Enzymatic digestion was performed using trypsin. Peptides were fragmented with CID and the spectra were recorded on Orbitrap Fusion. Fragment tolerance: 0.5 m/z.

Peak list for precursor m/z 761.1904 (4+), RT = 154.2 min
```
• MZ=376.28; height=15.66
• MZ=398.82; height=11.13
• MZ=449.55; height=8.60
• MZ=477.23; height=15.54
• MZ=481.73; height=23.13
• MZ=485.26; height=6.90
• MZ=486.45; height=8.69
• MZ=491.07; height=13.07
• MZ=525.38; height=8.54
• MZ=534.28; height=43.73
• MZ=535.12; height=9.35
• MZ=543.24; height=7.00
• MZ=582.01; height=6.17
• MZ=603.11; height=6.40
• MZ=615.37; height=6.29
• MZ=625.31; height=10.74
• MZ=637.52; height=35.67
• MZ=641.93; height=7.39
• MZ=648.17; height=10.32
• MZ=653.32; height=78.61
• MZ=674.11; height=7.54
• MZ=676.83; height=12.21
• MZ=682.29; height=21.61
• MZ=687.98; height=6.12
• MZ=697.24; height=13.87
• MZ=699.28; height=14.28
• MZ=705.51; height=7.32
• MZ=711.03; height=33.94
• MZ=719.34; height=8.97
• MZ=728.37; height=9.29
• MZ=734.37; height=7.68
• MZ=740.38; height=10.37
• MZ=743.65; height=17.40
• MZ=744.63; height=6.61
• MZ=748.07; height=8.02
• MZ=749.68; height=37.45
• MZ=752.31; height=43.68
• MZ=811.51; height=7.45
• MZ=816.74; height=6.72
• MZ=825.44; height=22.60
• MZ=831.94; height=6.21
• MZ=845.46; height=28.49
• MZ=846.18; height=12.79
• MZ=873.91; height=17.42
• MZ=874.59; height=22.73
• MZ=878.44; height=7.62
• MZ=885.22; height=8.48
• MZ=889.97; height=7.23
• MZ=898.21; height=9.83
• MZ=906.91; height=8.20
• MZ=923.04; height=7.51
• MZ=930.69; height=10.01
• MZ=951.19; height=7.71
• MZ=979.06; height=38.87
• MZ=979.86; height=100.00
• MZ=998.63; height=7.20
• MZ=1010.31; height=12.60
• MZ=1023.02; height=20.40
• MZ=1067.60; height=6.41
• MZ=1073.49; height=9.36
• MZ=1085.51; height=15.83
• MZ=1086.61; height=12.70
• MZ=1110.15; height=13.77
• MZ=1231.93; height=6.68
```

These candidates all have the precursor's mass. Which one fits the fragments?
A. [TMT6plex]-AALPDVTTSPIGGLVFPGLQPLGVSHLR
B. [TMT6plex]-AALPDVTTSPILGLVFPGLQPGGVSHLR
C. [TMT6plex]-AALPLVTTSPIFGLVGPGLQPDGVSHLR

Which one? A, [TMT6plex]-AALPDVTTSPIGGLVFPGLQPLGVSHLR. b and y ions matched: 18 for A, 13 for B and 8 for C.

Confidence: 99%
Ion assignments: 485.26 is b3, 637.52 is y12²⁺, 653.32 is y19³⁺, 682.29 is y20³⁺, 697.24 is b5, 711.03 is y13²⁺, 749.68 is y22³⁺, 811.51 is b15²⁺, 845.46 is y16²⁺, 873.91 is y17²⁺, 878.44 is y8, 885.22 is b16²⁺, 930.69 is y18²⁺, 979.06 is y19²⁺, 998.63 is b8, 1023.02 is y20²⁺, 1067.60 is b9-H2O, 1073.49 is y21²⁺ or b20-H2O²⁺, 1085.51 is b9, 1086.61 is b9 isotope